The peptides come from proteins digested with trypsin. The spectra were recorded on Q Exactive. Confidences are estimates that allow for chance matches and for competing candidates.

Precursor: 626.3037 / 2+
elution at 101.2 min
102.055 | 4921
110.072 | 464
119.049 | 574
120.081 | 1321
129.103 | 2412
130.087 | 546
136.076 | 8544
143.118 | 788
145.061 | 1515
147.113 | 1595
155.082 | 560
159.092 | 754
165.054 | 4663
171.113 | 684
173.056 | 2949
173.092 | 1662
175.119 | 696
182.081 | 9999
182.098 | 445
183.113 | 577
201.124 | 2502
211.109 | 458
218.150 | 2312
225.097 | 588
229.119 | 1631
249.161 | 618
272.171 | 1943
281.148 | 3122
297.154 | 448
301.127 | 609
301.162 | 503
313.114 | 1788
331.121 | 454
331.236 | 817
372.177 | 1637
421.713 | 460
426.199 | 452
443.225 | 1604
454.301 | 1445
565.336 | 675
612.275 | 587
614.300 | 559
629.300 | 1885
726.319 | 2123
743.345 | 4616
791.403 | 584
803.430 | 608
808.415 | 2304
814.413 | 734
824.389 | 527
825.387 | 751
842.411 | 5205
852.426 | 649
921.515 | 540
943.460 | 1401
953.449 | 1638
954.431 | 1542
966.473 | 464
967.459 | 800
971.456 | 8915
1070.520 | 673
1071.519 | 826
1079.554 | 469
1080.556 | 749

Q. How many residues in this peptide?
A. Number of residues: 10.

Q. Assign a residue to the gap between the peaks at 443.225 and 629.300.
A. That is a gap of 186.075, so it matches tryptophan (W) (residue mass 186.079).

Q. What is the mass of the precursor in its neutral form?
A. Subtract 1.00728 from the m/z and multiply the result by 2: 1250.593 Da.

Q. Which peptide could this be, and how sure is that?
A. KGEQWNVEVY 99%

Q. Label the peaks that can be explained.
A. imm E 102.055, imm Y 136.076, imm W 159.092, y1 182.081, internal VE-CO 201.124, internal VE-H2O 211.109, internal VE 229.119, y2 281.148, b3-H2O 297.154, internal WN 301.127, b6(2+) 372.177, b7(2+) 421.713, b4-NH3 426.199, b4 443.225, b5-NH3 612.275, b5 629.300, b6-NH3 726.319, b6 743.345, a7 814.413, b7-H2O 824.389, b7-NH3 825.387, b7 842.411, a8 943.460, b8-H2O 953.449, b8-NH3 954.431, b8 971.456, b9 1070.520, b9 iso1 1071.519

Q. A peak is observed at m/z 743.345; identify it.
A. m/z 743.345 = b6; the first 6 residues (KGEQWN), charge 1+.